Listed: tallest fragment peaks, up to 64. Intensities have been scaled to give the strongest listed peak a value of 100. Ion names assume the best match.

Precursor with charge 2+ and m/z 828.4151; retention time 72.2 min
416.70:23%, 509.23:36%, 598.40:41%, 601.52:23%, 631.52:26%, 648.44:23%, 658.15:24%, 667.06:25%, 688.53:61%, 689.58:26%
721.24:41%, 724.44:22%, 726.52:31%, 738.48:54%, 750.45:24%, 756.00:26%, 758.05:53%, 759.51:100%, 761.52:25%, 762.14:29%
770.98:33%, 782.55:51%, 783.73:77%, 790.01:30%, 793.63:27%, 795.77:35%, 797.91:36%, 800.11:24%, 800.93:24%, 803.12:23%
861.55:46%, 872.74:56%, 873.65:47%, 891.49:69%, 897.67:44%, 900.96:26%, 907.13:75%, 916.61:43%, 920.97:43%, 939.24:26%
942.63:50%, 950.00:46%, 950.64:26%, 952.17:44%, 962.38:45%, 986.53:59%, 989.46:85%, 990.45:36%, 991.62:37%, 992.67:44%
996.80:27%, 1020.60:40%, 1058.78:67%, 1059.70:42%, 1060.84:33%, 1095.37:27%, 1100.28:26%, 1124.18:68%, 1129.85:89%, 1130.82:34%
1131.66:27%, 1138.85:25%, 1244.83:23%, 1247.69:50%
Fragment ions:
598.40 → b(6)
631.52 → y(5)
688.53 → y(6)
689.58 → y(6) 13C
759.51 → y(7)
872.74 → y(8)
897.67 → b(9)
950.64 → b(10)-H2O
1058.78 → y(10)
1059.70 → y(10) 13C
1129.85 → y(11)
1130.82 → y(11) 13C
1138.85 → b(12)
1244.83 → y(12)
Possible identities:
- [-17.0265]-QATKDAGEIAGLDVER | high, 99%
Calculated mass: 1654.8162 Da; Precursor error: -0.4 ppm; Explained intensity: 25%; Backbone bonds with an ion: 8 of 15; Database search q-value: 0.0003; Protein: Chaperone protein DnaK (dnaK, Q2A7J1); Species: Haloferax volcanii; Measured neutral mass: 1654.816 Da

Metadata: Source species: Haloferax volcanii. Conditions of this sample: material: cytoplasmic extract, nickel affinity eluate; extract: His6-tag co-affinity isolation, tryptic digest. Peptides were produced with trypsin as the protease. Fragmentation: CID; instrument: LTQ Orbitrap Velos. Fragment m/z values are accurate only to about 0.5.